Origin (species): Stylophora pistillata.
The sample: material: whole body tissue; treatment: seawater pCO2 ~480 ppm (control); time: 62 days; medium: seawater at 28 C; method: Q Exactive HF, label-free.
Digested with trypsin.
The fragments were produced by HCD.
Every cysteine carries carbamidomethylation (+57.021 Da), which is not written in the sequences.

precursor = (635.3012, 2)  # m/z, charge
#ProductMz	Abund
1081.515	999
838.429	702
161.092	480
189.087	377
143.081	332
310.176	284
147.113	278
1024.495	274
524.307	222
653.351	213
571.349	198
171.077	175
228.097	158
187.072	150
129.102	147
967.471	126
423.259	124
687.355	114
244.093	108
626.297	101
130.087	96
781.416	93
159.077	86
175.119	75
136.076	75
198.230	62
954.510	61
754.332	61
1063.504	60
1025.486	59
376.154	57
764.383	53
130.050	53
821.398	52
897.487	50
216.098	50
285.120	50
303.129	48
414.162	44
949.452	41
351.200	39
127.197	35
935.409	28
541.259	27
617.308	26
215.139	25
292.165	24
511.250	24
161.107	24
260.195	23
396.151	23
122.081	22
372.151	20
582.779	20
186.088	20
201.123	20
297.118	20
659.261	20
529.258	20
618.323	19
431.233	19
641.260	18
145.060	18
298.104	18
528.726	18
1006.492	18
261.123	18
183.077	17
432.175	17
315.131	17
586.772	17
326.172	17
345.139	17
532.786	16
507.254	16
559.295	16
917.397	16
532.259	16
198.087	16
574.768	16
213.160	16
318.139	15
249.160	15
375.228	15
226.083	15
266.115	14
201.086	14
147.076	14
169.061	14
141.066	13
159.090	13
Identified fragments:
129.102 y1-H2O
130.087 y1-NH3
136.076 imm(Y)
141.066 TG-H2O internal
147.113 y1
159.077 TG internal
161.092 a2
171.077 b2-H2O
186.088 GQ internal
189.087 b2
198.087 TGG-H2O internal
215.139 TL internal
216.098 TGG internal
226.083 GGE-H2O internal
228.097 b3-H2O
244.093 GGE internal
285.120 b4-H2O
292.165 y2-H2O
303.129 b4
310.176 y2
345.139 TGGE internal
414.162 b5-H2O
423.259 y3
432.175 b5
524.307 y4
532.259 y10-H2O^2+
541.259 y10^2+
582.779 y11-H2O^2+
626.297 parent-H2O^2+
653.351 y5
764.383 y6-NH3
781.416 y6
821.398 y7-NH3
838.429 y7
967.471 y8
1006.492 y9-H2O
1024.495 y9
1063.504 y10-H2O
1081.515 y10
Peptide: STGGEGQETLYK (very high)
Modified residues: none
Formula: C53H84N14O22
Calculated monoisotopic mass: 1268.5885 Da
Precursor error: -0.5 ppm
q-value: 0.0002
Further peaks fit a co-eluting peptide: GEQGPIGAQGAAGR [z=2] - y1 175.119, b2 187.072, b3 315.131, b4 372.151, y5 431.233, y6 559.295, y8 687.355, y10 897.487, y11 954.510